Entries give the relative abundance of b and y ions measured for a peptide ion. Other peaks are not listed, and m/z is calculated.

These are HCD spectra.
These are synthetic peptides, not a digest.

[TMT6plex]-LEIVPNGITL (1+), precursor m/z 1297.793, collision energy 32
343.254 7 b1
472.297 41 b2
585.381 81 b3
614.351 15 y6
684.449 100 b4
713.419 3 y7
781.502 2 b5
895.545 5 b6
952.567 7 b7
1065.651 7 b8
1166.698 3 b9

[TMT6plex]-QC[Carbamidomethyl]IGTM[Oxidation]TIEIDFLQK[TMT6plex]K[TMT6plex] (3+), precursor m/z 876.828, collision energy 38
120.081 11 F immonium
358.229 48 b1
367.270 7 y2^2
376.276 73 y1
431.300 14 y3^2
487.842 14 y4^2
518.259 45 b2
561.376 100 y5^2
618.889 14 y6^2
631.344 37 b3
675.431 21 y7^2
688.365 25 b4
733.534 25 y2
739.953 11 y8^2
789.413 29 b5
796.495 23 y9^2
847.019 7 y10^2
861.592 27 y3
936.448 7 b6
974.676 15 y4
1037.496 8 b7
1121.745 16 y5
1236.772 19 y6
1349.856 11 y7
1478.898 8 y8

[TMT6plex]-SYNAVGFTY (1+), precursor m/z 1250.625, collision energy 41
182.081 2 y1
283.129 2 y2
317.202 46 b1
480.266 36 b2
594.308 100 b3
665.346 29 b4
764.414 5 b5
821.435 5 b6

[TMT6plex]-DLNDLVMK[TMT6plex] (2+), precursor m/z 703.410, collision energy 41
345.197 72 b1
376.276 36 y1
458.281 15 b2
507.316 39 y2
572.324 16 b3
606.385 16 y3
687.351 100 b4
719.469 17 y4
800.435 34 b5
834.496 4 y5
899.504 15 b6
948.539 4 y6
1030.544 3 b7
1061.623 3 y7

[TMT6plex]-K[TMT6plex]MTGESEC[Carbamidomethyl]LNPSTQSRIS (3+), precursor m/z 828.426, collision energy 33
294.218 4 b1^2
359.738 4 b2^2
375.235 3 y3
410.262 7 b3^2
438.233 18 y8^2
462.267 8 y4
503.294 25 b5^2
546.810 13 b6^2
587.428 5 b1
590.326 8 y5
611.331 40 b7^2
691.346 98 b8^2
718.469 2 b2
747.888 47 b9^2
778.405 18 y7
804.910 100 b10^2
875.458 91 y8
896.952 3 b12^2
989.501 37 y9
1005.580 4 b5
1102.585 10 y10
1221.655 6 b7
1262.616 9 y11
1381.686 3 b8
1608.813 4 b10

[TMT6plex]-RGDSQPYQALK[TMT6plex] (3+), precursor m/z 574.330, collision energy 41
193.639 2 b1^2
245.184 2 y2^2
279.664 69 b3^2
323.180 20 b4^2
376.276 100 y1
386.271 9 b1
387.209 82 b5^2
426.263 2 y5^2
435.735 57 b6^2
489.360 64 y2
517.267 22 b7^2
558.320 21 b3
560.397 79 y3
581.296 24 b8^2
616.815 5 b9^2
639.848 1 y9^2
645.352 21 b4
688.456 40 y4
773.410 66 b5
851.519 15 y5
870.463 2 b6
948.572 10 y6
1033.526 10 b7
1161.585 4 b8
1232.622 2 b9
1345.706 2 b10

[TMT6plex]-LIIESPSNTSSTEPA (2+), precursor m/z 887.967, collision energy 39
187.108 100 y2
343.254 33 b1
456.338 49 b2
569.422 35 b3
698.465 57 b4
785.497 57 b5
969.582 11 b7
1083.625 6 b8
1184.672 2 b9
1271.704 1 b10
1588.827 1 b13

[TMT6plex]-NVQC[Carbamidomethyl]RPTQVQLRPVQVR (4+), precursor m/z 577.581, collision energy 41
175.119 92 y1
274.187 7 y2
299.687 4 y5^2
344.213 45 b1
402.246 10 y3
434.280 5 y7^2
443.282 46 b2
474.284 9 y12^3
498.309 7 y8^2
501.314 12 y4
543.290 23 b7^2
547.843 11 y9^2
570.653 18 b12^3
571.340 39 b3
598.367 94 y5
603.003 4 b13^3
607.319 68 b8^2
611.873 16 y10^2
622.348 8 y15^3
636.026 11 b14^3
655.371 7 y16^3
656.853 29 b9^2
662.396 21 y11^2
678.712 21 b15^3
710.923 100 y12^2
720.883 29 b10^2
731.371 10 b4
777.425 15 b11^2

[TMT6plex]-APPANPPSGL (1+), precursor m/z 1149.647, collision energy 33
301.207 31 b1
373.208 10 y4
398.260 17 b2
470.261 100 y5
566.350 16 b4
584.304 5 y6
680.393 61 b5
752.394 6 y8
777.446 6 b6
849.446 84 y9
961.530 1 b8
1018.552 1 b9